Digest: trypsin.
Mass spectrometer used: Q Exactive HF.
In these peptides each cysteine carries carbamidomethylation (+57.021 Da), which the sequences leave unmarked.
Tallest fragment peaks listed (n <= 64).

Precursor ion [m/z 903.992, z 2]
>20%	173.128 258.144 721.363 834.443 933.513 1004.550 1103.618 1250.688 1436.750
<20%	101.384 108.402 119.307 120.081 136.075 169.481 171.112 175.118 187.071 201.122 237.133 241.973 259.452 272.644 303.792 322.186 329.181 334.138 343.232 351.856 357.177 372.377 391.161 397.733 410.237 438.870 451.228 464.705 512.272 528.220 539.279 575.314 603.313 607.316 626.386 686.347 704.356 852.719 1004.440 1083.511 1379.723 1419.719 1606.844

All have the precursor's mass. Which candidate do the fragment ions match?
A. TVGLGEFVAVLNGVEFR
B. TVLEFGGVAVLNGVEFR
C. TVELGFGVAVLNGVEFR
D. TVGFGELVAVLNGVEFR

TVGLGEFVAVLNGVEFR, option A. Per candidate, the matched b and y ions number 16 for A, 12 for B, 12 for C and 13 for D.

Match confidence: 99%
Identified fragments: 1004.55: y9, 1436.75: y13, 834.44: y7, 1103.62: y10, 258.14: b3, 1250.69: y11, 933.51: y8, 173.13: a2, 721.36: y6, 686.35: b7-H2O, 1379.72: y12, 1606.84: y15, 322.19: y2, 201.12: b2, 539.28: b6-H2O, 451.23: y3, 120.08: immonium F, 334.14: GEF internal, 607.32: y5, 410.24: b5-H2O, 357.18: GLGE internal, 175.12: y1, 704.36: b7, 171.11: GL internal, 1419.72: y13-NH3, 187.07: GE internal